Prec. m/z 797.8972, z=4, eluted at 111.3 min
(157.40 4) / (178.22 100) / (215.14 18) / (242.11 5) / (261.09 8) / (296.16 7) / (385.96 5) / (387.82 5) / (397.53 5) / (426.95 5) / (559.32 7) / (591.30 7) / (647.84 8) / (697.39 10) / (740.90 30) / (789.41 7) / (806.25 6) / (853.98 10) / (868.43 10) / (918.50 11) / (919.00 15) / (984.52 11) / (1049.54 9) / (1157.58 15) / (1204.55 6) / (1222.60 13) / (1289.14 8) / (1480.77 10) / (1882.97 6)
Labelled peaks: 559.32 [y5], 868.43 [y8], 591.30 [y10 2+], 647.84 [y11 2+], 697.39 [y12 2+], 1480.77 [y13], 740.90 [y13 2+], 853.98 [y15 2+], 918.50 [y16 2+], 1049.54 [y18 2+], 1157.58 [y20 2+], 296.16 [b3-H2O], 215.14 [a2], 261.09 [int. ME], 919.00 [y16 2+ isotope]
Putative peptide: EIASTLMESEMMEILSVLAK[GG]GDHSPVTR (prob. 90%)
Monoisotopic mass: 3187.5563 Da | Share of listed intensity explained: 48% | Bonds covered: 10 of 27 | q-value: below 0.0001 | Protein: Protein unc-45 homolog A (UNC45A, Q9H3U1) | Taxon: Homo sapiens | Precursor neutral mass: 3187.560 Da | Order not fixed by the main ion series: E1-E8, S9-E10, A19-K20, G21-H23, S24-R28

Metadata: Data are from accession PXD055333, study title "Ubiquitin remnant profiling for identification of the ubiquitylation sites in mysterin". Origin (species): Homo sapiens. Protein digestion was performed with trypsin. Acquisition: HCD on Orbitrap Fusion Lumos.